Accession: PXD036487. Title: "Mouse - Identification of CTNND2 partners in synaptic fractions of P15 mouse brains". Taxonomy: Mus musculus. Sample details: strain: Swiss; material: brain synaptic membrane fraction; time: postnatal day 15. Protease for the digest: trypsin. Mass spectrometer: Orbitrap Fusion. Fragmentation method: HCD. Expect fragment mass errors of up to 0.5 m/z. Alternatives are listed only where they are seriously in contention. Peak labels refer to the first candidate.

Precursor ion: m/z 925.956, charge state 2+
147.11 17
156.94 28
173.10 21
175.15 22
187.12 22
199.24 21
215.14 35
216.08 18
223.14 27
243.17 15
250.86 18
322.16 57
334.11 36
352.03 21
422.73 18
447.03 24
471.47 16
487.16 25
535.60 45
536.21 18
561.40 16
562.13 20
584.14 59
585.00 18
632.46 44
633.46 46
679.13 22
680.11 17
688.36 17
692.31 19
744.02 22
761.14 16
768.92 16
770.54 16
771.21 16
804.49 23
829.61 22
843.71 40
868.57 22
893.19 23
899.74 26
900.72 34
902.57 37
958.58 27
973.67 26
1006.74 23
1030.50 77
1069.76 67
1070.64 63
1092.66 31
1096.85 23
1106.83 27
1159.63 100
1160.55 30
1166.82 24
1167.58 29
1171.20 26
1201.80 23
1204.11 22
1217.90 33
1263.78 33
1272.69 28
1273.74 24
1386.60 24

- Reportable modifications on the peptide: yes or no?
  None.

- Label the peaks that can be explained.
  * 175.15 = y1 +R
* 322.16 = y2 +F
* 902.57 = y7
* 973.67 = y8 +A
* 1030.50 = y9 +G
* 1159.63 = y10 +E
* 1272.69 = y11 +I
* 1386.60 = y12 +N
* 692.31 = b6
* 770.54 = y6-H2O
* 334.11 = b3-H2O
* 561.40 = b5-H2O
* 804.49 = b7-NH3
* 223.14 = a2
* 1160.55 = y10 13C
* 1273.74 = y11 13C

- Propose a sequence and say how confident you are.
  SYTLNIEGANTHLDFR
Est. probability: 0.99

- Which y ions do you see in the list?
  y1, y2, y7, y8, y9, y10, y11 and y12.

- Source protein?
  Cadherin 18 (Cdh18, E9Q9Q6), residues 342 to 357.